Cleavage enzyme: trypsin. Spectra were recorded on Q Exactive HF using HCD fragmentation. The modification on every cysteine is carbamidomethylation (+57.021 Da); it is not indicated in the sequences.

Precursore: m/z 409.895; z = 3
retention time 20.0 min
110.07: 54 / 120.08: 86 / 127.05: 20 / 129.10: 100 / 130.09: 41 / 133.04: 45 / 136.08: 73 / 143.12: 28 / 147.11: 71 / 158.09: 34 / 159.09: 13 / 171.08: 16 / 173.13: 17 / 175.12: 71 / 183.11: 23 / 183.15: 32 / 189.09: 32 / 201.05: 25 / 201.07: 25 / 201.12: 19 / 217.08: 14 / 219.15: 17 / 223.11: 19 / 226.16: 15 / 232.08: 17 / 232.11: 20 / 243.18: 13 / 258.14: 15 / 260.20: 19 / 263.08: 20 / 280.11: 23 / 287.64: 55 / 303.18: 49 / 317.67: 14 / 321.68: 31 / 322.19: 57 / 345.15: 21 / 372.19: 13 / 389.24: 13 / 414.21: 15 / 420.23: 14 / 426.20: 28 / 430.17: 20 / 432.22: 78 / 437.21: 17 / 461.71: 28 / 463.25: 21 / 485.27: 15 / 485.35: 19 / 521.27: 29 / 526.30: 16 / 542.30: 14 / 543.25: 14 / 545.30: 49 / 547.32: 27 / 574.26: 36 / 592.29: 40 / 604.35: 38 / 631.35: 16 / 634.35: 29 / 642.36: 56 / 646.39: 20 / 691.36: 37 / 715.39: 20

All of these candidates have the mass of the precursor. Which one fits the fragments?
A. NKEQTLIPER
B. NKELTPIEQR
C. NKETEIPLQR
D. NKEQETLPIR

(B)

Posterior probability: 0.99
Labelled peaks:
ion	m/z
y1-NH3	158.09
y1	175.12
y2	303.18
y5++	321.68
b3	372.19
y3-H2O	414.21
y3	432.22
b4	485.27
y4	545.30
y5	642.36